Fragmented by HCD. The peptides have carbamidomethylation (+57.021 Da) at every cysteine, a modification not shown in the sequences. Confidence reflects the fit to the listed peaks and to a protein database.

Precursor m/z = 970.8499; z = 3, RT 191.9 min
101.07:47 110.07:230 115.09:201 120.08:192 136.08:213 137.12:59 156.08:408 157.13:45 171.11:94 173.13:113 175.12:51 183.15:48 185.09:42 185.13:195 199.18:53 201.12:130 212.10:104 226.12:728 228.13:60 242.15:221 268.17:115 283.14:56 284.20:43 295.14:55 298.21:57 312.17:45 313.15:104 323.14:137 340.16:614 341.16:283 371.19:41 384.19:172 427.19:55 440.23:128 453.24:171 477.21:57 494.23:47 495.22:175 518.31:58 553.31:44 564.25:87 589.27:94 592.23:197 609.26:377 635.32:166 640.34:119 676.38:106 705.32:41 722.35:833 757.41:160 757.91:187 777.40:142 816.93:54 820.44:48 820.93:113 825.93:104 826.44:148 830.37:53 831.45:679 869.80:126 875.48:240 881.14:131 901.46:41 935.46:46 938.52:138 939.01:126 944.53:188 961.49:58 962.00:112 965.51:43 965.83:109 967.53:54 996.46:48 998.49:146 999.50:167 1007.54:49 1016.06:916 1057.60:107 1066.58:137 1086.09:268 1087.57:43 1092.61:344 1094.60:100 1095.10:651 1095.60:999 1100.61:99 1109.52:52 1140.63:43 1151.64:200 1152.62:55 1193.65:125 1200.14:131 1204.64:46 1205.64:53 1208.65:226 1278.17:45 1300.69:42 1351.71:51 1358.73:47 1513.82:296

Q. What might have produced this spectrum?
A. [-17.0265]-QASPQNLGTPGLLHPQTSPLLHSLVGQH 99%

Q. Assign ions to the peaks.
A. immonium Q 101.07, immonium H 110.07, y_1 156.08, LG internal 171.11, SL-CO internal 173.13, SP internal 185.09, SL internal 201.12, y_4-NH3++ 212.10, PQ internal 226.12, NL internal 228.13, PGL internal 268.17, GLL internal 284.20, SPQ-H2O internal 295.14, SPQ internal 313.15, PQN internal 340.16, y_3 341.16, ASPQ internal 384.19, SPQN internal 427.19, y_4 440.23, PQNL internal 453.24, b_5-H2O 477.21, b_5 495.22, PGLLH internal 518.31, y_5 553.31, b_6-NH3 592.23, b_6 609.26, y_6 640.34, b_7-NH3 705.32, b_7 722.35, y_14++ 757.41, y_14++ isotope 757.91, y_7 777.40, y_15-H2O++ 816.93, y_15++ 825.93, y_15++ isotope 826.44, y_17++ 939.01, y_18++ 967.53, y_19-NH3++ 1007.54, y_19++ 1016.06, y_20-H2O++ 1057.60, y_20++ 1066.58, y_21-H2O++ 1086.09, y_21++ 1095.10, y_21++ isotope 1095.60, y_10 1100.61, y_22++ 1151.64, y_23-NH3++ 1200.14, y_23++ 1208.65, y_14 1513.82

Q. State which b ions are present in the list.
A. b5, b6 and b7.